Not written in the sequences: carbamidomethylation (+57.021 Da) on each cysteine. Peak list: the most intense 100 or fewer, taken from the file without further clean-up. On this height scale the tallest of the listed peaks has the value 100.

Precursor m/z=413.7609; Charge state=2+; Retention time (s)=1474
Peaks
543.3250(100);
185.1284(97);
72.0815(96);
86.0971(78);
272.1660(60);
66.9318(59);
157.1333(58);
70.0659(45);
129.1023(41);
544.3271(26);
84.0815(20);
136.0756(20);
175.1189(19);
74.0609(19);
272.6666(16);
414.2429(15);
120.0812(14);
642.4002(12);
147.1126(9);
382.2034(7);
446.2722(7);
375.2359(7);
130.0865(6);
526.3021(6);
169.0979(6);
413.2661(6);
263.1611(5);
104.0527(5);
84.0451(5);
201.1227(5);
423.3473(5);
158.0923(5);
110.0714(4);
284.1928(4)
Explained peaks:
175.1189: y1
375.2359: y3
446.2722: y4
543.3250: y5
272.1660: y5 2+
185.1284: b2
158.0923: y1-NH3
526.3021: y5-NH3
263.1611: y5-H2O 2+
157.1333: a2
169.0979: int. PA
201.1227: int. TV
70.0659: immonium P
72.0815: immonium V
74.0609: immonium T
86.0971: immonium L/I
272.6666: y5 2+ iso1
544.3271: y5 iso1
Putative peptide: ALVPATVR
Confidence: secure
Mods: none
Elemental formula: C37H67N11O10
Bond coverage: 5 of 7
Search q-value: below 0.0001
Protein match: DUF1232 domain-containing protein (CCNA_00122, A0A0H3C3T9)
Protein's organism: Caulobacter vibrioides
Neutral mass: 825.507 Da
Residues whose order the peaks leave open: A1-L2, T6-V7

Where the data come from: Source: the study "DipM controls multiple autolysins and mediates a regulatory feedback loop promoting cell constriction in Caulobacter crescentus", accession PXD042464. Species sampled: Caulobacter vibrioides. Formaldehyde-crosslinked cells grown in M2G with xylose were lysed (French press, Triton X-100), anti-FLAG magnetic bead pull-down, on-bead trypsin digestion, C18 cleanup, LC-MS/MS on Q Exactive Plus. Sample details: strain: NA1000 derivative; material: cells; extract: anti-FLAG co-immunoprecipitation after formaldehyde crosslinking. Proteins were subjected to digestion with trypsin. Which instrument and fragmentation? Q Exactive Plus and HCD.